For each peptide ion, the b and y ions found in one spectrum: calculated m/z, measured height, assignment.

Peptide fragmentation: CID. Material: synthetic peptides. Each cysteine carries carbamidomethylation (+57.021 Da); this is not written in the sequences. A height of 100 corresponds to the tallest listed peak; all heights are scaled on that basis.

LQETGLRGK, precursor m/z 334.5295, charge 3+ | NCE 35
242.150	24	b2
265.674	1	y5^2
316.198	15	y6^2
380.719	100	y7^2
428.238	2	b8^2
444.749	54	y8^2
530.341	2	y5

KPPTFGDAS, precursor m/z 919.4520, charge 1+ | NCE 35
424.255	3	b4
496.204	3	y5
571.324	10	b5
597.251	6	y6
628.345	4	b6
694.304	43	y7
743.372	78	b7
791.357	100	y8
814.409	37	b8

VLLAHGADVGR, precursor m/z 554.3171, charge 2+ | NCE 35
175.119	3	y1
213.160	21	b2
232.140	8	y2
326.244	23	b3
331.209	69	y3
356.180	52	y7^2
391.699	29	y8^2
397.281	10	b4
446.236	8	y4
448.241	100	y9^2
504.783	29	y10^2
517.273	13	y5
534.340	40	b5
574.294	90	y6
591.361	6	b6
662.398	6	b7
711.353	87	y7
777.425	63	b8
782.390	42	y8
876.494	6	b9
895.474	32	y9
933.515	3	b10

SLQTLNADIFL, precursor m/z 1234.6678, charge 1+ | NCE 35
507.281	4	y4
543.314	5	b5
657.357	7	b6
692.361	8	y6
728.394	15	b7
805.445	5	y7
843.421	22	b8
906.493	3	y8
956.505	100	b9
1034.552	4	y9
1103.573	79	b10

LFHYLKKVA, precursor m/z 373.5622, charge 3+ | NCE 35
261.160	4	b2
317.218	1	y3
361.234	3	y6^2
398.219	2	b3
429.763	55	y7^2
445.313	2	y4
465.782	2	b7^2
503.298	100	y8^2
515.316	2	b8^2
558.397	2	y5
721.461	4	y6

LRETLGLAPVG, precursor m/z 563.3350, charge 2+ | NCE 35
272.160	46	y3
343.198	27	y4
427.758	2	b8^2
456.282	1	y5
476.285	20	b9^2
500.283	1	b4
513.303	4	y6
525.819	48	b10^2
613.367	6	b5
626.387	1	y7
670.388	2	b6
783.472	48	b7
854.509	100	b8

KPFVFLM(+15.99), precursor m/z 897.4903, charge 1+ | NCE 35
373.223	3	b3
426.206	6	y3
472.292	21	b4
525.274	4	y4
619.360	25	b5
672.343	12	y5
732.444	100	b6
769.395	16	y6

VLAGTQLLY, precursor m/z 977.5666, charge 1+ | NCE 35
408.249	2	y3
442.266	2	b5
536.308	7	y4
570.325	10	b6
637.356	2	y5
683.409	42	b7
694.377	2	y6
765.414	11	y7
796.493	100	b8

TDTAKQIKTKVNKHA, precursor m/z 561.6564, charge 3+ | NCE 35
217.082	2	b2
227.114	17	y2
348.711	2	y6^2
355.209	1	y3
389.167	2	b4
399.235	8	y7^2
443.753	1	b8^2
463.283	6	y8^2
469.252	4	y4
494.277	4	b9^2
517.262	6	b5
519.825	18	y9^2
568.320	3	y5
583.854	4	y10^2
607.859	4	b11^2
647.901	8	y11^2
664.880	7	b12^2
683.420	12	y12^2
696.415	4	y6
728.928	100	b13^2
733.944	22	y13^2
758.404	6	b7
791.457	3	y14^2
797.463	9	y7
886.499	1	b8

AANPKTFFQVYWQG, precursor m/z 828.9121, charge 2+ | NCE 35
390.177	22	y3
439.232	5	b8^2
482.272	8	b5
503.261	5	b9^2
553.241	50	y4
583.320	12	b6
634.327	20	b11^2
652.309	15	y5
700.854	32	y11^2
727.367	95	b12^2
730.388	15	b7
757.875	20	y12^2
780.367	15	y6
791.396	90	b13^2
793.394	15	y13^2
877.457	12	b8
927.436	8	y7
1005.515	20	b9
1104.584	100	b10
1175.552	2	y9
1267.647	100	b11
1400.700	5	y11
1453.726	38	b12

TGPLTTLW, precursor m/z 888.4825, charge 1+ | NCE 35
318.181	2	y2
369.213	6	b4
470.261	12	b5
520.277	13	y4
571.309	17	b6
684.393	100	b7
730.413	29	y6
787.435	4	y7

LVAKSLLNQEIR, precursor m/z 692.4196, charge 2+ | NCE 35
213.160	3	b2
284.197	3	b3
288.203	13	y2
412.292	4	b4
417.246	4	y3
499.324	7	b5
545.304	9	y4
548.822	2	b10^2
550.825	28	y9^2
586.343	70	y10^2
605.364	1	b11^2
612.408	9	b6
635.878	11	y11^2
659.347	36	y5
725.492	10	b7
772.431	35	y6
839.535	2	b8
885.515	33	y7
967.594	2	b9
972.547	100	y8
1096.636	10	b10
1100.642	8	y9
1171.679	15	y10
1209.720	5	b11